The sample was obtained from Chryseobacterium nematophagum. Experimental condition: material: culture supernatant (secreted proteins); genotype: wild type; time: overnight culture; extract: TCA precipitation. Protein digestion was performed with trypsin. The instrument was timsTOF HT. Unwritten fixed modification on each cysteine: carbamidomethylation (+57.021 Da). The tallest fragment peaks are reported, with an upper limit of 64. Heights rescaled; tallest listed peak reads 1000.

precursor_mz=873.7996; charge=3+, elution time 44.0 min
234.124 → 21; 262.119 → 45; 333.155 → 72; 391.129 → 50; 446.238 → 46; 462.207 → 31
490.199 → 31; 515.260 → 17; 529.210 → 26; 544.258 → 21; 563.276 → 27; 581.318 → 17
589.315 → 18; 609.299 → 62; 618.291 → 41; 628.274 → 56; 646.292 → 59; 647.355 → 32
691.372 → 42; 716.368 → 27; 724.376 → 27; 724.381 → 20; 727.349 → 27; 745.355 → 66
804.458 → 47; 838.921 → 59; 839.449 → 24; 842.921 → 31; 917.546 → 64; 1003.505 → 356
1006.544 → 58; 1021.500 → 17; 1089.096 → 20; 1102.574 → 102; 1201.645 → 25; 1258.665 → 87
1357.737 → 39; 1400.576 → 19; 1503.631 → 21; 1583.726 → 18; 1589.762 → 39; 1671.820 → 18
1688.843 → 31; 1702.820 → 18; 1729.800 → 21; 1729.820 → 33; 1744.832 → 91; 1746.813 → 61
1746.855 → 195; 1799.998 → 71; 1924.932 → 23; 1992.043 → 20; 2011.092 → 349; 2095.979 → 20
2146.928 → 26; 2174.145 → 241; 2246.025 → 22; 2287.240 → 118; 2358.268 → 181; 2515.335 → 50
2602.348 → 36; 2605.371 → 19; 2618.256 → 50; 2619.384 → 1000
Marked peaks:
- 234.124: a2
- 262.119: b2
- 333.155: b3
- 446.238: b4
- 563.276: y5
- 609.299: b5
- 691.372: y6
- 804.458: y7
- 842.921: b15-H2O++
- 917.546: y8
- 1589.762: b14
- 1702.820: b15
- 1799.998: y16
- 2011.092: y18
- 2174.145: y19
- 2287.240: y20
- 2358.268: y21
- 2619.384: precursor
Peptide: NFAIYPNPSKDEVNILLKNSSQK
How sure: probable, 90%
Modifications: none
Elemental formula: C117H187N31O37
Calculated monoisotopic mass: 2618.3704 Da
Precursor mass error: +2.5 ppm
Intensity explained: 54%
Bond coverage: 10 of 22